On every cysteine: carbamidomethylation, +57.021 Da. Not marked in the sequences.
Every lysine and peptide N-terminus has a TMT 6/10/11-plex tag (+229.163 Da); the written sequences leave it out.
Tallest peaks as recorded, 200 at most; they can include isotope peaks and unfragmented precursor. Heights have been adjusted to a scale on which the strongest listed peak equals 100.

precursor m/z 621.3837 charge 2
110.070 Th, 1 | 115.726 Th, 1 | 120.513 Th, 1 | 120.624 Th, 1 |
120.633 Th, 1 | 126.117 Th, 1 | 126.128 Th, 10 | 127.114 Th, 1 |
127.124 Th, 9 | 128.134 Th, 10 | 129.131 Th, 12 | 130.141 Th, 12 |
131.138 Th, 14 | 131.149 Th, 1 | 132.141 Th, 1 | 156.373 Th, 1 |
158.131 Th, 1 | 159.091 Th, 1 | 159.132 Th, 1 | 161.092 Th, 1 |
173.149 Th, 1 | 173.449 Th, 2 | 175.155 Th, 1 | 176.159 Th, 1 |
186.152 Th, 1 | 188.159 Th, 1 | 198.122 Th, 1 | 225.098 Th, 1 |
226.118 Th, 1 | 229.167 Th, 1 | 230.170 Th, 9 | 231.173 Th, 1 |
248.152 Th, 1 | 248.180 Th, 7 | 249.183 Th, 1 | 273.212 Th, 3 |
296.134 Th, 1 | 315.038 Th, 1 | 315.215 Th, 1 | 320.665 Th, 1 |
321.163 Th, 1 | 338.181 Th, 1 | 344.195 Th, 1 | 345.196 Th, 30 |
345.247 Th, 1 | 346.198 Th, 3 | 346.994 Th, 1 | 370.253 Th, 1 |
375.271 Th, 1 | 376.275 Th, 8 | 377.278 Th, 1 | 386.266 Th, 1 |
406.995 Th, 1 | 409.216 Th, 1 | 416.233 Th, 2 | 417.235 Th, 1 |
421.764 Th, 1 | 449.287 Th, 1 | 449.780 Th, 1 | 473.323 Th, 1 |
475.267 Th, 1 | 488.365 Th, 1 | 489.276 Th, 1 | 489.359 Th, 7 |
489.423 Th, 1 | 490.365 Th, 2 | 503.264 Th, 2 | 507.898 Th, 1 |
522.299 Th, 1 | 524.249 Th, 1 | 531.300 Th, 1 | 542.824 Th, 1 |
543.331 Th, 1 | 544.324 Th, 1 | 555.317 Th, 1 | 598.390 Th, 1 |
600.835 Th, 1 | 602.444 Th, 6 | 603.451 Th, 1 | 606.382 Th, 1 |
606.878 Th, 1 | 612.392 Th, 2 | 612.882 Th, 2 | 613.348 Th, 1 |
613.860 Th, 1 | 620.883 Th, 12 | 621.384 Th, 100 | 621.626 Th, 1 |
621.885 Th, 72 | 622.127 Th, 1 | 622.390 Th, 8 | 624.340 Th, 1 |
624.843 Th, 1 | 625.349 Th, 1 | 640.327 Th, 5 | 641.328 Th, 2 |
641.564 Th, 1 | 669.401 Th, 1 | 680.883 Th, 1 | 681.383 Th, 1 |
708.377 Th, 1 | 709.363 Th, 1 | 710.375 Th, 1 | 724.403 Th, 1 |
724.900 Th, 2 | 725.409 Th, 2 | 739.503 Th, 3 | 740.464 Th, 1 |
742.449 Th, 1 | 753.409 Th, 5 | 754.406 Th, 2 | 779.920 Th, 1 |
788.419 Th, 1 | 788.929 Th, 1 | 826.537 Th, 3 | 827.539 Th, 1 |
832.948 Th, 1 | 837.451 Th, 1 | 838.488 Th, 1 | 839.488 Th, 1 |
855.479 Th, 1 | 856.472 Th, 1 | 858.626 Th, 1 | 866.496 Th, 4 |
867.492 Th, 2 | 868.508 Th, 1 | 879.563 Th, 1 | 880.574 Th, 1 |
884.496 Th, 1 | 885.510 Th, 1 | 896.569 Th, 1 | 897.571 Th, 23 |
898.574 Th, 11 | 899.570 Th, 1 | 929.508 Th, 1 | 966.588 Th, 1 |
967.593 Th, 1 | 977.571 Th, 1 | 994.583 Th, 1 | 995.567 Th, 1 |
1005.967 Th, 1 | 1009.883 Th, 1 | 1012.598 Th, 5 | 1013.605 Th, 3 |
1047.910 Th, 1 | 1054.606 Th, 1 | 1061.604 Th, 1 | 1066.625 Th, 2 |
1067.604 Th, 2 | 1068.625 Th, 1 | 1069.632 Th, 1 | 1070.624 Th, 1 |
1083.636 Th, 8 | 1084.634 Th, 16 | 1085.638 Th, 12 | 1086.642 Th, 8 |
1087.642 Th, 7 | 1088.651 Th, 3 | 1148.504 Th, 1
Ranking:
  N[+0.9840]ASHLLK | very high, 99%
Modified residues: deamidation on N1
Molecular formula: C50[13C]8H98N12[15N]2O15
Calculated mass: 1240.7545 Da
Error: -1.3 ppm
Explained intensity: 73%
Precursor neutral mass: 1240.753 Da
Residues the ladder does not order: none
Ions assigned:
precursor²⁺: 621.384
precursor²⁺ 13C: 621.885
b1: 345.196
y6: 897.571
reporter ion: 131.138
reporter ion: 129.131
reporter ion: 130.141
y6 13C: 898.574
reporter ion: 126.128
reporter ion: 128.134
reporter ion: 127.124
cleaved tag: 230.170
y1: 376.275
precursor²⁺ 13C2: 622.390
y2: 489.359
y3: 602.444
b5: 753.409
b4: 640.327
b6: 866.496
b1 13C: 346.198
y5: 826.537
y4: 739.503
b2: 416.233
a5: 725.409
b3: 503.264
b6 13C: 867.492
b5 13C: 754.406
b4 13C: 641.328
y2 13C: 490.365
y1 13C: 377.278
y3 13C: 603.451
y5 13C: 827.539
y6 13C2: 899.570
imm H: 110.070
cleaved tag 13C: 231.173
int. ASHL: 409.216
int. ASH: 296.134
y6²⁺: 449.287
y6-H2O: 879.563
a3: 475.267
reporter ion 13C: 132.141
int. SHL: 338.181
y4²⁺: 370.253
b4²⁺: 320.665
reporter ion: 131.149
b2 13C: 417.235
int. SH: 225.098
reporter ion: 126.117

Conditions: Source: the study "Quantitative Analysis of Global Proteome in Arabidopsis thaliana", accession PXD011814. Taxonomy: Arabidopsis thaliana. The sample: material: seedling. The protease here was trypsin. The spectra come from Q Exactive, and fragmentation was by HCD.